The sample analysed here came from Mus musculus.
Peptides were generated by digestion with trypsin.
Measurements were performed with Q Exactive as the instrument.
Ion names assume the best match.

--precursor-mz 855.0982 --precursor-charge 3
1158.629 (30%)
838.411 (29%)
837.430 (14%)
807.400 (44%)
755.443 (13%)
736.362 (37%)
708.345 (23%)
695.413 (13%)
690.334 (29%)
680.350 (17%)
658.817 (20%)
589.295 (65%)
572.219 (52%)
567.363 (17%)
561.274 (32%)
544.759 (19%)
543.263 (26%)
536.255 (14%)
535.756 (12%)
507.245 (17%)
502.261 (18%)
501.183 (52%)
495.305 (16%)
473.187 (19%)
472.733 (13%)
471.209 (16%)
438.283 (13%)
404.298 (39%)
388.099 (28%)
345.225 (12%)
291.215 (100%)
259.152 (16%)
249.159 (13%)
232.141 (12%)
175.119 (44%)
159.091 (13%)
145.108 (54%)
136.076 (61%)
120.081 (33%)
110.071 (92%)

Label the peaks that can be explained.
291.215: y1+ +K[iTRAQ4plex], 404.298: y2+ +L, 567.363: y3+ +Y, 755.443: y5+ +ST, 232.141: b1+ +[iTRAQ4plex]-S, 345.225: b2+ +L, 589.295: b4+ +ED, 736.362: b5+ +F, 807.400: b6+ +A, 472.733: b7++ +H, 544.759: b9++ +SG, 658.817: b11++ +ID, 507.245: b8-H2O++, 535.756: b9-H2O++, 110.071: Imm-H, 120.081: Imm-F, 136.076: Imm-Y, 145.108: cleaved tag, 536.255: b9-H2O++ isotope

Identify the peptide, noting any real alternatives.
[iTRAQ4plex]-SLEDFAHSGIDTIDYSTYLK[iTRAQ4plex]
Estimated confidence: 0.99

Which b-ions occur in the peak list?
b1, b2, b4, b5, b6, b7, b9 and b11.